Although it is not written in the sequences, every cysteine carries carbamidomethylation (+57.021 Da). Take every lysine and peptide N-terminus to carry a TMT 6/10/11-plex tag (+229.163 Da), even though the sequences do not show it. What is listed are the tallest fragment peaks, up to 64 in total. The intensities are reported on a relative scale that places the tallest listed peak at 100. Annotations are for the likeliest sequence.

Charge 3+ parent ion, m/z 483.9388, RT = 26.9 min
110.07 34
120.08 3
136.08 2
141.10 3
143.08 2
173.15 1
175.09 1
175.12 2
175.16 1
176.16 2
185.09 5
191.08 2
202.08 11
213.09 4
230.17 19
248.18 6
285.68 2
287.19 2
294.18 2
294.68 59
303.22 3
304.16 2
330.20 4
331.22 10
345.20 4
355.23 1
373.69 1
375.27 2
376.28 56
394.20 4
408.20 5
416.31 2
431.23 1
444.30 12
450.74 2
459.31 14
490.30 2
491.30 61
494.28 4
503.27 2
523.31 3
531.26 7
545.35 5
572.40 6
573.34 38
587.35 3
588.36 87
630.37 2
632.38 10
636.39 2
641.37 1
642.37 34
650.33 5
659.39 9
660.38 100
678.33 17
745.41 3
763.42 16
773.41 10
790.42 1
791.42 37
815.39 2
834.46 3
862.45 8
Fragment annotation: 376.28 -> y_1 | 491.30 -> y_2 | 588.36 -> y_3 | 294.68 -> y_3²⁺ | 659.39 -> y_4 | 330.20 -> y_4²⁺ | 331.22 -> b_1 | 444.30 -> b_2 | 573.34 -> b_3 | 660.38 -> b_4 | 791.42 -> b_5 | 862.45 -> b_6 | 285.68 -> y_3-H2O²⁺ | 642.37 -> b_4-H2O | 773.41 -> b_5-H2O | 303.22 -> a_1 | 416.31 -> a_2 | 545.35 -> a_3 | 632.38 -> a_4 | 763.42 -> a_5 | 834.46 -> a_6 | 185.09 -> int(PD-CO) | 213.09 -> int(PD) | 230.17 -> cleaved tag
Potential peptides:
1) TLESMAPDK	99%
Mods: only the fixed ones
Monoisotopic mass: 1448.7951 Da
Precursor error: -0.3 ppm
Backbone bonds with an ion: 8 of 8
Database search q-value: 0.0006
Observed mass: 1448.795 Da

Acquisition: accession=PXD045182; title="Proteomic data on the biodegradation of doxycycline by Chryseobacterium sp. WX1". The material is from Chryseobacterium sp. P567. Recorded for this sample: strain: WX1; material: cells; time: 24 h; medium: doxycycline degradation medium. Digestion protease: trypsin. Setup: Orbitrap Exploris 480, HCD.